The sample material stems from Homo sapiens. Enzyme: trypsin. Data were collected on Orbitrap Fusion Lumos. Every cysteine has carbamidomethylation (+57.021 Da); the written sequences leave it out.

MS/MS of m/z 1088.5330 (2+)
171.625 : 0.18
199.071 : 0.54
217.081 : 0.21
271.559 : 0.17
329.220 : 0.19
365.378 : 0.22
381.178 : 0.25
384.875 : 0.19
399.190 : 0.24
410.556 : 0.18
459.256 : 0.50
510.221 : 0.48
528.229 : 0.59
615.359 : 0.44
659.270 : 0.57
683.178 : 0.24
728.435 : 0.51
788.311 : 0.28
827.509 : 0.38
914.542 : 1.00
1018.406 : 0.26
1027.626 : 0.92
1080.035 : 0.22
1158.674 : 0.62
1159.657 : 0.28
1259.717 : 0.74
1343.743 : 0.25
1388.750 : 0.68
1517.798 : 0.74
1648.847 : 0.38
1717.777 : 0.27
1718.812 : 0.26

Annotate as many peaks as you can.
459.26 (y(4)+); 615.36 (y(5)+); 728.44 (y(6)+); 827.51 (y(7)+); 914.54 (y(8)+); 1027.63 (y(9)+); 1158.67 (y(10)+); 1259.72 (y(11)+); 1388.75 (y(12)+); 1517.80 (y(13)+); 1648.85 (y(14)+); 199.07 (b(2)+); 399.19 (b(4)+); 528.23 (b(5)+); 659.27 (b(6)+); 788.31 (b(7)+); 1018.41 (b(9)+); 381.18 (b(4)-H2O+); 510.22 (b(5)-H2O+); 1080.04 (p-NH3++); 217.08 (internal SE)

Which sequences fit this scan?
* [Gln->pyro-Glu]-QSLSEMEETMLSVLRPSQK (99%)

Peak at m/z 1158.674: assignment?
It is y(10)+ at m/z 1158.674: the last 10 residues (MLSVLRPSQK), charge 1+.

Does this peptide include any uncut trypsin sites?
No missed cleavages.